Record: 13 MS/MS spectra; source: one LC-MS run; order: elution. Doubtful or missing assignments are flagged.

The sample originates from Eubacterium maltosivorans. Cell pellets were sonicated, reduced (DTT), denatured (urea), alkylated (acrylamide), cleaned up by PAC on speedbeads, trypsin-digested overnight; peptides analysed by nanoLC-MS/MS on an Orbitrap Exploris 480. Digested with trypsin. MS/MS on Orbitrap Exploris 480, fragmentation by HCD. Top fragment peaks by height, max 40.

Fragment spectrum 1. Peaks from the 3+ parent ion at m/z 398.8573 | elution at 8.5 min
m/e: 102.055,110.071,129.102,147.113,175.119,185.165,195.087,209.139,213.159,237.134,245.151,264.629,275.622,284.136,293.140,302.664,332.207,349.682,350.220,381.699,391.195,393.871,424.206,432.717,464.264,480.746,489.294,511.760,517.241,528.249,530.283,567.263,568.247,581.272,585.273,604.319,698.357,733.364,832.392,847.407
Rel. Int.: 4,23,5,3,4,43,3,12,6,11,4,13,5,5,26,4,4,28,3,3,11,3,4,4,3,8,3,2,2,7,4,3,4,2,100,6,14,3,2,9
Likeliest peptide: KQEMPAYDGR
Estimated confidence: 90%
Next best: nothing close
Labelled peaks: 102.055: E immonium, 175.119: y1, 517.241: b4, 581.272: y5

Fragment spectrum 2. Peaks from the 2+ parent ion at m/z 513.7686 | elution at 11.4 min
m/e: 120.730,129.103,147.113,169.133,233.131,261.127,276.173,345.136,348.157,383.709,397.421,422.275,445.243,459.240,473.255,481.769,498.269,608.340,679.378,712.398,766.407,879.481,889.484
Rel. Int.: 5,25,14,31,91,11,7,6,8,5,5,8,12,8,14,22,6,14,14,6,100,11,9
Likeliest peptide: M(ox)ISAGEFKK
Estimated confidence: 99%
Next best: nothing close
Labelled peaks: 129.103: y1-H2O, 147.113: y1, 233.131: a2, 261.127: b2, 276.173: int. FK, 348.157: b3, 383.709: y7^2, 422.275: y3, 481.769: precursor-CH4SO^2, 608.340: y5, 679.378: y6, 766.407: y7, 879.481: y8

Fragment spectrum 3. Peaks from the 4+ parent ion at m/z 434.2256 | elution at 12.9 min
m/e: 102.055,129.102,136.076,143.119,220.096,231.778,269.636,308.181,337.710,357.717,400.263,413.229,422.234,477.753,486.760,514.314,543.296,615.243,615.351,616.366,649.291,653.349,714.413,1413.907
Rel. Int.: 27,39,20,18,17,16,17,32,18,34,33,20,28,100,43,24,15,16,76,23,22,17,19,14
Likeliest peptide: NGEKYGIEEVTNPKR
Estimated confidence: 99%
Next best: nothing close
Labelled peaks: 102.055: E immonium, 136.076: Y immonium, 308.181: y5^2, 357.717: y6^2, 400.263: y3, 413.229: y7-H2O^2, 422.234: y7^2, 477.753: y8-H2O^2, 486.760: y8^2, 514.314: y4, 543.296: y9^2, 615.351: y5, 649.291: b6, 653.349: y11^2, 714.413: y6

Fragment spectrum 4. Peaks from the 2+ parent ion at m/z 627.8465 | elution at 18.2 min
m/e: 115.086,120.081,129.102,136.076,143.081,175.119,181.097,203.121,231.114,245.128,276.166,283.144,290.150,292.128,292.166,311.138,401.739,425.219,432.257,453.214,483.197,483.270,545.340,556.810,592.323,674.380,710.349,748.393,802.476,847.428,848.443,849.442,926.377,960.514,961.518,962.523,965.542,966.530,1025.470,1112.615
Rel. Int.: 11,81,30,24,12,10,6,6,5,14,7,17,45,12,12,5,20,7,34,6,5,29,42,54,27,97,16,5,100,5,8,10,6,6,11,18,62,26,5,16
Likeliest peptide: AAFYKEIGVTR
Estimated confidence: 99%
Next best: nothing close
Labelled peaks: 115.086: a2, 120.081: F immonium, 136.076: Y immonium, 143.081: b2, 175.119: y1, 276.166: y2, 283.144: int. FY-CO, 290.150: b3, 292.166: int. YK, 311.138: int. FY, 401.739: y7^2, 425.219: a4, 432.257: y4, 453.214: b4, 483.270: y8^2, 545.340: y5, 556.810: y9^2, 592.323: y10^2, 674.380: y6, 710.349: b6, 802.476: y7, 961.518: b9-H2O, 965.542: y8, 1112.615: y9

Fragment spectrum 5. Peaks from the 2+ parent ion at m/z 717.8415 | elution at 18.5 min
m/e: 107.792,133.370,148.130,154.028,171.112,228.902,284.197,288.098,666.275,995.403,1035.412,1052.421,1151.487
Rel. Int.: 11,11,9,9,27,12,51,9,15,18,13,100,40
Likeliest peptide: VAIVGGGNTAMDACR
Estimated confidence: 90%
Next best: nothing close
Labelled peaks: 171.112: b2, 284.197: b3, 666.275: y6, 995.403: y10, 1052.421: y11, 1151.487: y12

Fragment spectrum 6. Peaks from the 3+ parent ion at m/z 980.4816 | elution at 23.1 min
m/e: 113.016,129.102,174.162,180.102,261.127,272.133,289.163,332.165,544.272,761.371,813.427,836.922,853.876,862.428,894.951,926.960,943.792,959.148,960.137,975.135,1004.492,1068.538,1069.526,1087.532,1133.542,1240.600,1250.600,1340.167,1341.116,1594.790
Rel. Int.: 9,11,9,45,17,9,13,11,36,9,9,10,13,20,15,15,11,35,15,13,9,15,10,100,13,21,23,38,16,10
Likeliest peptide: IM(ox)AETLEKNAIDKSEYPQTTELENR
Estimated confidence: 90%
Next best: nothing close
Labelled peaks: 261.127: b2, 272.133: y2-NH3, 289.163: y2, 332.165: b3, 544.272: y9^2, 761.371: y6, 836.922: b15-NH3^2, 862.428: y7, 926.960: b16^2, 959.148: precursor-CH4SO^3, 1004.492: y17^2, 1068.538: y18^2, 1069.526: y9-H2O, 1087.532: y9, 1250.600: y10, 1340.167: y23^2, 1594.790: y13

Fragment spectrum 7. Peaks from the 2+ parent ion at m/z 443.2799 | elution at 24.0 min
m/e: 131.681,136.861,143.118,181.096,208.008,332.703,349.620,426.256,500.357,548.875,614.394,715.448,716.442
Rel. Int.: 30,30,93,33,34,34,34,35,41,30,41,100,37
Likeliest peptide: GLTNVLLR
Estimated confidence: 90%
Next best: nothing close
Labelled peaks: 143.118: a2, 500.357: y4, 614.394: y5, 715.448: y6

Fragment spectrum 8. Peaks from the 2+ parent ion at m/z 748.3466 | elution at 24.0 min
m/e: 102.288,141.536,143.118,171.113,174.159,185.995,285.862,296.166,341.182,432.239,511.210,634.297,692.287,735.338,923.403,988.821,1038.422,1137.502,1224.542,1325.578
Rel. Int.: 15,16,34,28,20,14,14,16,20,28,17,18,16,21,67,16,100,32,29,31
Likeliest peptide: AVTSVDGMTSDWAR
Estimated confidence: 99%
Next best: nothing close
Labelled peaks: 143.118: a2, 171.113: b2, 341.182: b4-H2O, 432.239: y3, 511.210: y9-NH3^2, 634.297: y5, 735.338: y6, 923.403: y8, 1038.422: y9, 1137.502: y10, 1224.542: y11, 1325.578: y12

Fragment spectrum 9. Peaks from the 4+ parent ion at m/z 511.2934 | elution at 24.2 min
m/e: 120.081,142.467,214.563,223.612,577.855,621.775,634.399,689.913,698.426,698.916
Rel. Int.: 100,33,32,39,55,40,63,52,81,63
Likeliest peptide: FGTNQVQLGDRLTKPLVR
Estimated confidence: 60%
Next best: nothing close
Labelled peaks: 120.081: F immonium, 577.855: y10^2, 634.399: y11^2, 689.913: y12-NH3^2, 698.426: y12^2

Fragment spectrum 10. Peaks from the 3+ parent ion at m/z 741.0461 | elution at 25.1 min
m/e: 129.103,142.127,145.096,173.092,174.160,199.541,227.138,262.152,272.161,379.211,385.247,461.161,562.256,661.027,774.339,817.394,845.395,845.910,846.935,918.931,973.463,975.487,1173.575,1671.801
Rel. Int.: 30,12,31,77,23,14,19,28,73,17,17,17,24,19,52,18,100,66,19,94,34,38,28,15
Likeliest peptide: TAVLFGSGDSITVKAPDGQDSR
Estimated confidence: 90%
Next best: nothing close
Labelled peaks: 145.096: a2, 173.092: b2, 262.152: y2, 272.161: b3, 385.247: b4, 562.256: y5, 774.339: y7, 845.395: y17^2, 918.931: y18^2, 973.463: y9, 975.487: y19^2, 1173.575: y11, 1671.801: y17-H2O

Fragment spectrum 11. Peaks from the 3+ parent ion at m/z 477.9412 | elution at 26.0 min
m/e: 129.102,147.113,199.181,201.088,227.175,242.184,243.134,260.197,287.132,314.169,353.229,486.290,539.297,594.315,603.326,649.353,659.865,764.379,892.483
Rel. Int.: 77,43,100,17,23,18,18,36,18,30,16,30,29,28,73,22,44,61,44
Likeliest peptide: LLEALKDYPEIK
Estimated confidence: 99%
Next best: nothing close
Labelled peaks: 129.102: y1-H2O, 147.113: y1, 199.181: a2, 201.088: int. EA, 227.175: b2, 242.184: y2-H2O, 243.134: int. LE, 260.197: y2, 314.169: int. LEA, 486.290: y4, 594.315: y10-H2O^2, 603.326: y10^2, 649.353: y5, 659.865: y11^2, 764.379: y6, 892.483: y7

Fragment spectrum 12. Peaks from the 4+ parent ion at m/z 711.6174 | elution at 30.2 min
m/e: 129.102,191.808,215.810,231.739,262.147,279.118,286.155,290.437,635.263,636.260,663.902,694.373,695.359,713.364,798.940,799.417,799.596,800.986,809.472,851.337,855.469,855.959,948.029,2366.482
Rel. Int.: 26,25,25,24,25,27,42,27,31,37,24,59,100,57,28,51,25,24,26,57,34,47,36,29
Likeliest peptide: VWVNKGEILTGRENILAVSEEEDSR
Estimated confidence: 90%
Next best: nothing close
Labelled peaks: 286.155: b2, 635.263: y5, 851.337: y7, 855.469: b15^2

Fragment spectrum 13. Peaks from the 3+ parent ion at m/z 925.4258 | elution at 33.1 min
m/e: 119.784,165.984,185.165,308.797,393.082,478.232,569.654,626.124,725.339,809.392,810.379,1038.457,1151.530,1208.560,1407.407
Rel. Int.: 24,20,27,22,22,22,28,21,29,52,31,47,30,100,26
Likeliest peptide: VLGGNSNTFETDMTVGINDPAYMAEK
Estimated confidence: 60%
Next best: nothing close
Labelled peaks: 185.165: a2, 478.232: y4, 809.392: y7, 1038.457: y9, 1151.530: y10, 1208.560: y11